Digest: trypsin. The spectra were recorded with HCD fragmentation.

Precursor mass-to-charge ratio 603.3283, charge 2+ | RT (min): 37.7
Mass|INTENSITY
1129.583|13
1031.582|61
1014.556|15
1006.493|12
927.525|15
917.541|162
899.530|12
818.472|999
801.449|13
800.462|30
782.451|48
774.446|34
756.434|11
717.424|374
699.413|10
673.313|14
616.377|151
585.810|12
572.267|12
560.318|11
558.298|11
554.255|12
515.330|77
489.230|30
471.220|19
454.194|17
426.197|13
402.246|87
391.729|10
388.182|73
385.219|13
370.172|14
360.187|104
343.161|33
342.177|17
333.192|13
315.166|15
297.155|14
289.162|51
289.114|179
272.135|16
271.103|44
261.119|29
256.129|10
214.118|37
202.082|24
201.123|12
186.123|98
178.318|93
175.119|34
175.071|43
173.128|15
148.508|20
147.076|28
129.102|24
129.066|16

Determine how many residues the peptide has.
Length: 11 residues.

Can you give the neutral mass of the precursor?
1204.642 Da, obtained as 2 × (m/z − 1.00728).

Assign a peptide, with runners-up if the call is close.
SSNVTTTIINR
Match confidence: 0.99

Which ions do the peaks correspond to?
175.12	y1
289.16	y2
402.25	y3
515.33	y4
616.38	y5
717.42	y6
818.47	y7
917.54	y8
1031.58	y9
175.07	b2
289.11	b3
388.18	b4
489.23	b5
272.14	y2-NH3
385.22	y3-NH3
699.41	y6-H2O
800.46	y7-H2O
801.45	y7-NH3
899.53	y8-H2O
1014.56	y9-NH3
271.10	b3-H2O
370.17	b4-H2O
471.22	b5-H2O
572.27	b6-H2O
673.31	b7-H2O
147.08	a2
261.12	a3
360.19	a4
173.13	internal-VT-CO
186.12	internal-NV-CO
201.12	internal-VT
202.08	internal-SN
214.12	internal-NV
297.16	internal-NVT-H2O
315.17	internal-NVT

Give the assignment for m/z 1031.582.
The m/z 1031.582 peak is y9, meaning the last 9 residues (NVTTTIINR), charge 1+.

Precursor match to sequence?
Theoretical m/z = 603.3279, thus error = +0.7 ppm.

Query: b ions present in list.
b2, b3, b4 and b5.